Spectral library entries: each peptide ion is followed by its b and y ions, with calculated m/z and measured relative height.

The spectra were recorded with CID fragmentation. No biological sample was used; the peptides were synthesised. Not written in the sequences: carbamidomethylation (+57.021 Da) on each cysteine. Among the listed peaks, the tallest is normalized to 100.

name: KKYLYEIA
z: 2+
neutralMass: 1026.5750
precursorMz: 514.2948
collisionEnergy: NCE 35
mzs: [203.139, 257.197, 332.182, 348.708, 413.229, 420.261, 469.771, 495.245, 533.345, 608.329, 696.408, 771.392, 825.451, 899.487, 938.535]
intensities: [9, 3, 2, 3, 8, 3, 100, 7, 11, 1, 15, 2, 33, 7, 5]
label: ["y2+", "b2+", "y3+", "b5++", "b6++", "b3+", "b7++", "y4+", "b4+", "y5+", "b5+", "y6+", "b6+", "y7+", "b7+"]

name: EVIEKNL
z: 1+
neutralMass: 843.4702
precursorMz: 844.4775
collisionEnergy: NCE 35
mzs: [342.202, 374.240, 471.245, 503.282, 599.340, 616.366, 713.383, 715.435]
intensities: [14, 34, 69, 43, 72, 34, 100, 17]
label: ["b3+", "y3+", "b4+", "y4+", "b5+", "y5+", "b6+", "y6+"]

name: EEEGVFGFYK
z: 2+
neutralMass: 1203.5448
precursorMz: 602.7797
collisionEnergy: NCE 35
mzs: [259.092, 310.176, 457.245, 473.737, 514.266, 544.225, 661.334, 691.293, 760.403, 817.424, 895.383, 946.467, 1058.447]
intensities: [2, 8, 4, 7, 45, 5, 100, 2, 5, 14, 1, 9, 1]
label: ["b2+", "y2+", "y3+", "y8++", "y4+", "b5+", "y5+", "b6+", "y6+", "y7+", "b8+", "y8+", "b9+"]

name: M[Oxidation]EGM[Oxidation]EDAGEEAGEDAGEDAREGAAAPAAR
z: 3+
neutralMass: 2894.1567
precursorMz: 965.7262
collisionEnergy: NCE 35
mzs: [334.107, 414.246, 481.142, 485.283, 520.783, 556.320, 578.297, 610.185, 627.357, 642.818, 671.329, 684.379, 706.847, 725.212, 764.361, 796.249, 813.421, 828.882, 853.270, 857.393, 892.912, 957.433, 982.313, 1021.954, 1040.560, 1041.879, 1050.465, 1085.983, 1106.400, 1111.355, 1134.911, 1143.497, 1170.429, 1182.393, 1205.948, 1208.018, 1241.466, 1281.536, 1310.047, 1368.457, 1374.568, 1412.688, 1483.484, 1554.521, 1855.612]
intensities: [3, 4, 4, 6, 30, 4, 10, 4, 2, 6, 23, 7, 54, 8, 29, 7, 4, 10, 4, 64, 62, 10, 3, 17, 8, 11, 100, 66, 3, 5, 4, 48, 2, 5, 2, 36, 4, 6, 33, 2, 3, 2, 4, 2, 2]
label: ["b3+", "y4+", "b4+", "y5+", "y11++", "y6+", "y12++", "b5+", "y7+", "y13++", "y14++", "y8+", "y15++", "b6+", "y16++", "b7+", "y9+", "y17++", "b8+", "y18++", "y19++", "y20++", "b9+", "y21++", "y11+", "b20++", "y22++", "y23++", "b21++", "b10+", "b22++", "y24++", "b23++", "b11+", "b24++", "y25++", "b25++", "y26++", "y27++", "b13+", "y28++", "y15+", "b14+", "b15+", "b18+"]

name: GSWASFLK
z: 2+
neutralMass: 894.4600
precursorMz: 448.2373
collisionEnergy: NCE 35
mzs: [145.061, 147.113, 260.197, 331.140, 376.211, 402.177, 407.265, 419.727, 489.209, 494.297, 565.334, 636.278, 749.362, 751.414]
intensities: [5, 3, 2, 7, 100, 16, 6, 5, 3, 30, 44, 1, 9, 31]
label: ["b2+", "y1+", "y2+", "b3+", "y6++", "b4+", "y3+", "y7++", "b5+", "y4+", "y5+", "b6+", "b7+", "y6+"]

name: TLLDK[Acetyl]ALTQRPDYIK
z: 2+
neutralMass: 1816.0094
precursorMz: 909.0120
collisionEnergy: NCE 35
mzs: [328.223, 399.242, 423.260, 443.250, 449.766, 460.253, 510.777, 513.795, 538.287, 567.319, 591.846, 602.838, 613.356, 635.340, 640.372, 684.393, 687.891, 697.886, 745.404, 779.417, 791.441, 797.477, 801.946, 835.959, 858.488, 898.524, 919.500, 1020.547, 1026.583, 1133.631, 1182.684, 1204.668, 1279.737, 1374.774, 1394.764, 1489.801, 1557.827, 1602.885, 1670.911]
intensities: [1, 7, 44, 5, 1, 1, 3, 1, 5, 2, 3, 5, 5, 39, 2, 14, 77, 8, 22, 37, 40, 14, 53, 11, 8, 6, 15, 75, 6, 58, 66, 44, 2, 12, 100, 15, 23, 4, 27]
label: ["b3+", "b7++", "y3+", "b4+", "b8++", "y7++", "y8++", "b9++", "y4+", "y9++", "b10++", "y10++", "b5+", "y5+", "b11++", "b6+", "y11++", "b12++", "y12++", "b13++", "y6+", "b7+", "y13++", "b14++", "y14++", "b8+", "y7+", "y8+", "b9+", "y9+", "b10+", "y10+", "b11+", "y11+", "b12+", "y12+", "b13+", "y13+", "b14+"]

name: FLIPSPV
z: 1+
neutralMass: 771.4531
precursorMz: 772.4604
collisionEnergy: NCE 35
mzs: [261.160, 302.171, 374.244, 399.224, 471.297, 512.308, 558.329, 655.381]
intensities: [1, 4, 3, 100, 5, 9, 39, 15]
label: ["b2+", "y3+", "b3+", "y4+", "b4+", "y5+", "b5+", "b6+"]

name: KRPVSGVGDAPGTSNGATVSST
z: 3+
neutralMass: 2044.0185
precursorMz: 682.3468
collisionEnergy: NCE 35
mzs: [448.751, 484.270, 622.304, 625.378, 655.347, 776.397, 826.921, 876.455, 919.971, 963.487, 1078.501]
intensities: [8, 19, 4, 4, 12, 15, 27, 100, 31, 50, 8]
label: ["b9++", "b10++", "y7+", "b6+", "b14++", "b17++", "b18++", "b19++", "b20++", "b21++", "y12+"]

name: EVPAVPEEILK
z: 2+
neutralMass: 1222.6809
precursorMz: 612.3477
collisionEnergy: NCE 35
mzs: [229.118, 496.277, 498.292, 728.419, 827.487, 995.577]
intensities: [2, 5, 100, 30, 1, 7]
label: ["b2+", "b5+", "y9++", "y6+", "y7+", "y9+"]

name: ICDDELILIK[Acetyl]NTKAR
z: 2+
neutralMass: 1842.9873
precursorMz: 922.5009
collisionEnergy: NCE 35
mzs: [374.251, 389.149, 436.769, 475.299, 493.311, 504.176, 549.853, 589.342, 606.395, 628.334, 633.218, 670.917, 728.430, 746.303, 759.447, 785.944, 799.927, 835.445, 859.387, 865.959, 872.531, 972.471, 985.615, 1085.555, 1098.699, 1211.783, 1255.660, 1340.826, 1369.703, 1455.853, 1470.751, 1570.880, 1598.846, 1669.883]
intensities: [3, 2, 1, 4, 1, 5, 2, 23, 2, 2, 13, 7, 21, 20, 78, 10, 1, 2, 24, 9, 57, 22, 100, 6, 48, 18, 5, 7, 2, 3, 2, 8, 1, 5]
label: ["y3+", "b3+", "y7++", "y4+", "y8++", "b4+", "y9++", "y5+", "y10++", "b10++", "b5+", "y11++", "y12++", "b6+", "y6+", "y13++", "b13++", "b14++", "b7+", "y14++", "y7+", "b8+", "y8+", "b9+", "y9+", "y10+", "b10+", "y11+", "b11+", "y12+", "b12+", "y13+", "b13+", "b14+"]

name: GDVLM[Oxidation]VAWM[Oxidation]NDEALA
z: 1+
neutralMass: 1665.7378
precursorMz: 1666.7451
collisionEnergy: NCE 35
mzs: [631.312, 632.289, 702.349, 779.324, 888.428, 965.403, 1035.464, 1036.440, 1135.509, 1149.507, 1264.534, 1282.544, 1393.576, 1395.628, 1464.613, 1577.697]
intensities: [2, 1, 3, 3, 8, 14, 10, 6, 3, 5, 8, 4, 17, 3, 39, 100]
label: ["b6+", "y6+", "b7+", "y7+", "b8+", "y8+", "b9+", "y9+", "y10+", "b10+", "b11+", "y11+", "b12+", "y12+", "b13+", "b14+"]

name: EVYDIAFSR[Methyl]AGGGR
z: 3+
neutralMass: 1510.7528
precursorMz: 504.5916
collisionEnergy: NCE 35
mzs: [209.114, 229.118, 289.162, 294.172, 337.688, 346.183, 392.182, 411.222, 417.220, 446.741, 548.277, 560.797, 583.796, 620.293, 640.817, 642.328, 674.369, 691.330, 691.862, 821.438]
intensities: [1, 2, 2, 5, 16, 19, 1, 38, 45, 100, 3, 11, 2, 1, 2, 18, 4, 3, 1, 2]
label: ["y5++", "b2+", "y3+", "y6++", "y7++", "y4+", "b3+", "y8++", "y5+", "y9++", "b9++", "y11++", "b10++", "b5+", "b12++", "y12++", "y7+", "b6+", "y13++", "y8+"]

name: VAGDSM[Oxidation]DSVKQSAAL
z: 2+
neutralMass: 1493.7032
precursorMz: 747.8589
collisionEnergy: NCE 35
mzs: [274.176, 343.161, 361.208, 430.193, 459.748, 489.267, 503.729, 533.266, 567.758, 576.782, 577.229, 611.274, 617.362, 634.295, 646.793, 662.806, 682.312, 692.256, 698.325, 716.430, 779.288, 803.462, 878.356, 918.489, 1006.451, 1065.525, 1134.510, 1152.557, 1221.542, 1267.583, 1292.579, 1324.605]
intensities: [2, 11, 4, 3, 2, 8, 3, 2, 5, 2, 9, 12, 81, 7, 56, 21, 100, 22, 18, 22, 22, 18, 68, 15, 13, 10, 14, 16, 14, 2, 14, 4]
label: ["y3+", "b4+", "y4+", "b5+", "y9++", "y5+", "b10++", "y10++", "b11++", "y11++", "b6+", "b12++", "y6+", "y12++", "b13++", "y13++", "b14++", "b7+", "y14++", "y7+", "b8+", "y8+", "b9+", "y9+", "b10+", "y10+", "b11+", "y11+", "b12+", "y12+", "b13+", "y13+"]

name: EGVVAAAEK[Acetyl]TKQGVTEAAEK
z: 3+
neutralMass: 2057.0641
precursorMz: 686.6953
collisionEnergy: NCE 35
mzs: [276.155, 286.140, 347.193, 374.198, 385.208, 402.709, 418.230, 456.245, 466.738, 499.761, 527.282, 530.785, 547.272, 563.809, 581.309, 598.320, 627.838, 648.320, 656.349, 666.362, 705.883, 727.362, 730.883, 747.388, 756.407, 766.402, 801.920, 804.410, 820.928, 837.439, 856.447, 886.973, 891.965, 897.468, 932.468, 936.507, 956.487, 965.018, 998.515, 1060.563, 1126.610]
intensities: [4, 8, 2, 2, 9, 1, 4, 9, 13, 4, 8, 10, 7, 32, 13, 11, 33, 56, 23, 18, 18, 9, 26, 16, 5, 49, 74, 66, 2, 100, 6, 64, 5, 12, 93, 5, 6, 3, 15, 2, 9]
label: ["y2+", "b3+", "y3+", "y7++", "b4+", "y8++", "y4+", "b5+", "y9++", "b10++", "b6+", "y10++", "y5+", "b11++", "y11++", "b7+", "b12++", "y6+", "b13++", "y12++", "b14++", "b8+", "y13++", "y7+", "b15++", "y14++", "y15++", "y8+", "b16++", "y16++", "b17++", "y17++", "b18++", "b9+", "y9+", "y18++", "b19++", "y19++", "b10+", "y10+", "b11+"]